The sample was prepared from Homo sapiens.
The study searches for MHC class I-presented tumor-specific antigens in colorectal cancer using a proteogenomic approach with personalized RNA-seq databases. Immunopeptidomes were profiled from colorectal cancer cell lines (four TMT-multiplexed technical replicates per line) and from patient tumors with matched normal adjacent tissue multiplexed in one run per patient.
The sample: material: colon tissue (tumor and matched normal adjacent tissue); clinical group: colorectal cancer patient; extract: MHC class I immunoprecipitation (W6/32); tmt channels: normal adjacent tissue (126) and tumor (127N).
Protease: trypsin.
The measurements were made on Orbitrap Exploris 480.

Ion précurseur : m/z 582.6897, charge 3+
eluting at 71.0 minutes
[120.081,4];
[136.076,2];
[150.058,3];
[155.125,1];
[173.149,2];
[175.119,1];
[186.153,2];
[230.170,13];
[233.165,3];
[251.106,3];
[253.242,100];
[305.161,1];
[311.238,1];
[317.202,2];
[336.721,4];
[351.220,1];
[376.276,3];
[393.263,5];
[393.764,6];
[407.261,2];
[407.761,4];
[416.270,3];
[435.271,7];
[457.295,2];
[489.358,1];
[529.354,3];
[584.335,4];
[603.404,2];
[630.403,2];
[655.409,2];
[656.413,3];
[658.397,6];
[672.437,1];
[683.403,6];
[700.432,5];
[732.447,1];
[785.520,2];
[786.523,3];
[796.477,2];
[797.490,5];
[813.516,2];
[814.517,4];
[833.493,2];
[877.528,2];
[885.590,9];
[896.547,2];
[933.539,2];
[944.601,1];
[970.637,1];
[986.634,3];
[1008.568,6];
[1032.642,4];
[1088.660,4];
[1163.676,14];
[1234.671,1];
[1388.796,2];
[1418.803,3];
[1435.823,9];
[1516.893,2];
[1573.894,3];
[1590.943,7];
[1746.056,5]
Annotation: 376.276 [y1 +K(+229.16)], 489.358 [y2 +L], 603.404 [y3 +N], 732.447 [y4 +E], 833.493 [y5 +T], 1088.660 [y7 +VR], 317.202 [b1 +(+229.16)-S], 416.270 [b2 +V], 529.354 [b3 +L], 658.397 [b4 +E], 896.547 [b6-NH3], 630.403 [a4], 1746.056 [prec], 230.170 [whole tag]
Best match: (+229.16)-SVLEVRTENLK(+229.16), probability 90%
Formula: C71[13C]8H138N18[15N]2O23; Theoretical neutral mass: 1745.0453 Da; Explained intensity: 15%; Backbone bonds with an ion: 9 of 10; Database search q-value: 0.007; Protein match: Syntaxin-5 (STX5, Q13190); Organism: Homo sapiens; Neutral mass: 1745.047 Da; Residues the ladder does not order: V5-R6